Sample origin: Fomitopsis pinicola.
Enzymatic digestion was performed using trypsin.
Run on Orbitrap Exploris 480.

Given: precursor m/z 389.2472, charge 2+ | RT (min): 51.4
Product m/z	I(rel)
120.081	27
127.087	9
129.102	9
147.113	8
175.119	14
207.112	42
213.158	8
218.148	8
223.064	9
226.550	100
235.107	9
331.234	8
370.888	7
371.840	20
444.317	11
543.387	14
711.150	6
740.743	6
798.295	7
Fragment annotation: 207.112 -> a2, 120.081 -> immonium F, 543.387 -> y5, 444.317 -> y4, 235.107 -> b2, 129.102 -> y1-H2O, 147.113 -> y1, 218.148 -> y2, 331.234 -> y3
Ranking:
1) SFVLLAK (high)
PTMs: none | Molecular formula: C38H64N8O9 | Monoisotopic mass: 776.4796 Da | Matched intensity: 42% | Bond coverage: 5 of 6 | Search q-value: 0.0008 | Source protein: Cytochrome P450 oxidoreductase OrdA-like protein (FOMPIDRAFT_152196, S8E679) | Residues: 28-34 | Order not fixed by the main ion series: S1-F2